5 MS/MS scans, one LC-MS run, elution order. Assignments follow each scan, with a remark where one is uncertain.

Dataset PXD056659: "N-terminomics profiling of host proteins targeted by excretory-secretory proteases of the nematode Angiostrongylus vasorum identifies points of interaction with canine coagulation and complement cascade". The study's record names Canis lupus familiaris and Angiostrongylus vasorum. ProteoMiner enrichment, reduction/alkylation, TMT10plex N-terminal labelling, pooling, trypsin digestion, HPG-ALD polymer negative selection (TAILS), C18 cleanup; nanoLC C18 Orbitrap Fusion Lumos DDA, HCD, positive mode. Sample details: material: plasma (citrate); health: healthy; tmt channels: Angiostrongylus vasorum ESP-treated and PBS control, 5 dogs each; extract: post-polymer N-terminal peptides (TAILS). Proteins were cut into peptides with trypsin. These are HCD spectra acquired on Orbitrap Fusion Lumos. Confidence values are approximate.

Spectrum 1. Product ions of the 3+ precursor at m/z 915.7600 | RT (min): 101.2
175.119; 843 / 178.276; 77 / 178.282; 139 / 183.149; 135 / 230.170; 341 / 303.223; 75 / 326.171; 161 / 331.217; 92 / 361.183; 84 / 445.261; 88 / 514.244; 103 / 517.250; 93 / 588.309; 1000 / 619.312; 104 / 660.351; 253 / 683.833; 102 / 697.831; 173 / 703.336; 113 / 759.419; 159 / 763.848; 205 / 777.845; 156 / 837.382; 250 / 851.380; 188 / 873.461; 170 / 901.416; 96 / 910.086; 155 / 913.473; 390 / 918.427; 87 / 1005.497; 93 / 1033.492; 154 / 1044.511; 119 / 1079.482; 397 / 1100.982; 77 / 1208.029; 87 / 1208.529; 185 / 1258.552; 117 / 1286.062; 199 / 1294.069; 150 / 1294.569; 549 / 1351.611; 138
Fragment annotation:
y_1 +R: 175.119
y_3 +AD: 361.183
y_5 +VQ: 588.309
y_6 +D: 703.336
y_8 +PL: 913.473
y_9 +M: 1044.511
y_11 +C[Carbamidomethyl]F: 1351.611
y_20²⁺: 1208.029
b_1 +[TMT6plex]-T: 331.217
b_2 +N: 445.261
b_4 +TN: 660.351
b_5 +V: 759.419
b_6 +N: 873.461
b_7 +C[Carbamidomethyl]: 1033.492
y_9-NH3²⁺: 514.244
a_1: 303.223
a_7: 1005.497
p-NH3³⁺: 910.086
internal PLD: 326.171
cleaved tag: 230.170
y_20²⁺ isotope: 1208.529
Best match: [TMT6plex]-TNTNVNC[Carbamidomethyl]PIEC[Carbamidomethyl]FMPLDVQADR + a sodium ion in place of a proton (+21.982 Da) (site open)
Reliability: probable

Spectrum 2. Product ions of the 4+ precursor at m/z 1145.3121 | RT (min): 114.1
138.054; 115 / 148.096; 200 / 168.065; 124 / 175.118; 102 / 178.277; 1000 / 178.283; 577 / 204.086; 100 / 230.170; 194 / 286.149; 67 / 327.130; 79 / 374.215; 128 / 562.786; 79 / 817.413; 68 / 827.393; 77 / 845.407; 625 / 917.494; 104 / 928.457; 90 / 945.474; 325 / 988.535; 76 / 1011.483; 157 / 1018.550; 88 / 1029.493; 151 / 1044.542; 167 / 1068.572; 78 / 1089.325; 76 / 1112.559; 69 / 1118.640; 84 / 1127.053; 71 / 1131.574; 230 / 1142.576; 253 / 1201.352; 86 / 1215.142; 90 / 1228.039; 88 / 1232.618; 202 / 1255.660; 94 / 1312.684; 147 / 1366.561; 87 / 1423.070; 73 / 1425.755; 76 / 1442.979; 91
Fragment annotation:
y_1 +R: 175.118
y_3 +AQ: 374.215
y_7: 817.413
y_8 +Q: 945.474
y_9 +V: 1044.542
y_10 +S: 1131.574
y_11 +T: 1232.618
b_5: 845.407
b_7 +PS: 1029.493
b_8 +L: 1142.576
b_9 +L: 1255.660
b_10 +G: 1312.684
b_11 +L: 1425.755
y_2-NH3: 286.149
b_5-H2O: 827.393
b_7-H2O: 1011.483
cleaved tag: 230.170
Best match: [TMT6plex]-LEEEDPSLLGLMQGYM[Oxidation]QHATK[Succinyl]TAQDTLTSVQESQVAQR
Reliability: outside chance
Runners-up: [TMT6plex]-LEEEDPSLLGLM[Oxidation]QGYMQHATK[Succinyl]TAQDTLTSVQESQVAQR [outside chance]

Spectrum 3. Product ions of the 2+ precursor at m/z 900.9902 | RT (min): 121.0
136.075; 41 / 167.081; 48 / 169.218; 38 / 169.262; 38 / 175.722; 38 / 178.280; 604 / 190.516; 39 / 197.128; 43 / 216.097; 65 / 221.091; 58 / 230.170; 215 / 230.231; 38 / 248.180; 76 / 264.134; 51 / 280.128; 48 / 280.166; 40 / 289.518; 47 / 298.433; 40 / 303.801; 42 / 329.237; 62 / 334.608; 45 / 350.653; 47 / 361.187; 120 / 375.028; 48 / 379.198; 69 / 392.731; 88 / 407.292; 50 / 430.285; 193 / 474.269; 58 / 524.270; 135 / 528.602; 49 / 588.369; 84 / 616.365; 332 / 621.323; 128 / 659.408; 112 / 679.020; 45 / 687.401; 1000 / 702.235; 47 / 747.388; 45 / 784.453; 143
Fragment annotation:
y_2 +NF: 280.128
b_1 +[TMT6plex]-V: 329.237
b_2 +T: 430.285
b_3 +W: 616.365
b_4 +A: 687.401
b_5 +P: 784.453
a_3: 588.369
a_4: 659.408
internal TN: 216.097
internal PPPS: 379.198
internal PPSIE: 524.270
internal PPPSIE: 621.323
cleaved tag: 230.170
Best match: [TMT6plex]-VTWAPPPSIELTNF
Reliability: favoured

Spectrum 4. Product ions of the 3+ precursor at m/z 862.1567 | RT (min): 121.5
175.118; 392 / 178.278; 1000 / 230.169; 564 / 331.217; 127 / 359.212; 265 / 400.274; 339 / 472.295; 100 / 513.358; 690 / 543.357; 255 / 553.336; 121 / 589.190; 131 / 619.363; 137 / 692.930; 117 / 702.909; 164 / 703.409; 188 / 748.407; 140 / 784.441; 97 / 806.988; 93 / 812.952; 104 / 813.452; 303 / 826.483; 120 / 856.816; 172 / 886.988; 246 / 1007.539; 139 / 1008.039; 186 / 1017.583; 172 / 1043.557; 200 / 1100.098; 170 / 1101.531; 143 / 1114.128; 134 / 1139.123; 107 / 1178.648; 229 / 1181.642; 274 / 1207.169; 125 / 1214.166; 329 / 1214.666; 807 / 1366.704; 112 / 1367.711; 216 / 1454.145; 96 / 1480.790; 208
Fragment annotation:
y_1 +R: 175.118
y_9: 1017.583
y_12 +GEY: 1366.704
b_1 +[TMT6plex]-E: 359.212
b_2 +L: 472.295
b_3 +F: 619.363
b_4 +E: 748.407
b_5²⁺ +K[TMT6plex]: 553.336
b_8²⁺ +LGE: 702.909
b_9²⁺ +Y: 784.441
b_10²⁺ +G: 812.952
b_13²⁺ +FQN: 1007.539
a_1: 331.217
cleaved tag: 230.169
b_8²⁺ isotope: 703.409
b_13²⁺ isotope: 1008.039
Best match: [TMT6plex]-ELFEK[TMT6plex]LGEYGFQNALLVR
Reliability: secure
Modifications: a TMT 6/10/11-plex tag on the N-terminus and a TMT 6/10/11-plex tag on K5; Elemental formula: C115[13C]8H192N26[15N]2O32; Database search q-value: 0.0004; Source protein: Albumin (ALB, P49822); Residues: 417-434

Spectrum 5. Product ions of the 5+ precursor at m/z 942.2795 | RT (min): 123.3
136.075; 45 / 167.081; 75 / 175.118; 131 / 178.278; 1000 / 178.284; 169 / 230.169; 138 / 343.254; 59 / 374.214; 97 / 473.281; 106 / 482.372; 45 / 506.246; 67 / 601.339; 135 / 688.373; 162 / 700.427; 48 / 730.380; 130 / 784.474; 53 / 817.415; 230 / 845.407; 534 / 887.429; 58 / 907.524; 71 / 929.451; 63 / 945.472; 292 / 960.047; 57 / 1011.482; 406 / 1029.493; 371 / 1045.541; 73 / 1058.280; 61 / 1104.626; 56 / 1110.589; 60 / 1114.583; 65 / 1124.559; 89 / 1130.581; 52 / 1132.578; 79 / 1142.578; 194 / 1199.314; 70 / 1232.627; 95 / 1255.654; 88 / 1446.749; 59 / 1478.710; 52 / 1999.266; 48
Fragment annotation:
y_1 +R: 175.118
y_3 +AQ: 374.214
y_4 +V: 473.281
y_6 +SQ: 688.373
y_7 +E: 817.415
y_8 +Q: 945.472
y_11 +TSV: 1232.627
y_13 +TL: 1446.749
y_28³⁺: 1132.578
b_1 +[TMT6plex]-L: 343.254
b_3 +EE: 601.339
b_4 +E: 730.380
b_5 +D: 845.407
b_7 +PS: 1029.493
b_8 +L: 1142.578
b_9 +L: 1255.654
b_7-H2O: 1011.482
b_8-H2O: 1124.559
a_8: 1114.583
imm Y: 136.075
cleaved tag: 230.169
Best match: [TMT6plex]-LEEEDPSLLGLM[Oxidation]QGYMQHATK[TMT6plex]TAQDTLTSVQESQVAQR
Reliability: uncertain
Runners-up: [TMT6plex]-LEEEDPSLLGLMQGYM[Oxidation]QHATK[TMT6plex]TAQDTLTSVQESQVAQR [uncertain]
Source protein: Apolipoprotein C-III (APOC3, P12279); Residues: 21-58